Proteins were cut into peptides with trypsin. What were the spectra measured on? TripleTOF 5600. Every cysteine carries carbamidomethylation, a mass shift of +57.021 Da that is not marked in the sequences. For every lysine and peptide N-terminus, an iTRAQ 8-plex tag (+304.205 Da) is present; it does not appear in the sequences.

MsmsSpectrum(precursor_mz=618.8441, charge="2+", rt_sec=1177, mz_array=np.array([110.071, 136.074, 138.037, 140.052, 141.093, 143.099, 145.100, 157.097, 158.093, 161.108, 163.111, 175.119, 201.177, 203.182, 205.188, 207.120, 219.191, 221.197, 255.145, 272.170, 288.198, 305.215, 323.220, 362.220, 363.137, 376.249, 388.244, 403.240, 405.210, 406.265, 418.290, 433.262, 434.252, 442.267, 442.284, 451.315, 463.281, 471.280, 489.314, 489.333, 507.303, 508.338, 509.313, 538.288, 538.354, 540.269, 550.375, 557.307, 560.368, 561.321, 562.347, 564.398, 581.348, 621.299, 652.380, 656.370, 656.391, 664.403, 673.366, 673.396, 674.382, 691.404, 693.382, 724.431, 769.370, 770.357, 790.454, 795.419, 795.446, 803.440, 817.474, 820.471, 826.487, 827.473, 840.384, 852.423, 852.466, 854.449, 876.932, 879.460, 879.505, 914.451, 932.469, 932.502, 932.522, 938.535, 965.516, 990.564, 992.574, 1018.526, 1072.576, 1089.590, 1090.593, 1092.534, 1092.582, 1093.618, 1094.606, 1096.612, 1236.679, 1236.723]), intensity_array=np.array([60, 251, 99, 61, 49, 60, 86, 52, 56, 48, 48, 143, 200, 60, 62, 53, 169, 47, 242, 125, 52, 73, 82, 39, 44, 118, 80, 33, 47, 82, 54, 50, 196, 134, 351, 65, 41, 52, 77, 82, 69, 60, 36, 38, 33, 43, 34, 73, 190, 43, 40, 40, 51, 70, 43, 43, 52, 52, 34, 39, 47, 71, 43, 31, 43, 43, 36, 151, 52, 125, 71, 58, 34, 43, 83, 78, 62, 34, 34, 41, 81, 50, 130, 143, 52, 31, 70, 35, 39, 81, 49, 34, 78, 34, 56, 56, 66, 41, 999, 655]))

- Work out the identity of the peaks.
  158.093 y(1)-NH3, 175.119 y(1), 255.145 y(2)-NH3, 272.170 y(2), 406.265 a(1), 434.252 b(1), 442.284 y(4), 540.269 y(5)-NH3, 557.307 y(5), 656.370 y(6), 795.419 b(4), 803.440 y(7), 965.516 b(6), 1236.679 parent

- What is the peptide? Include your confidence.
  EFVDGIPR
Conf.: 99%
Also possible: none

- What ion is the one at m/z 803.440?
  You are looking at y(7) at m/z 803.440, which corresponds to the last 7 residues (FVDGIPR), charge 1+.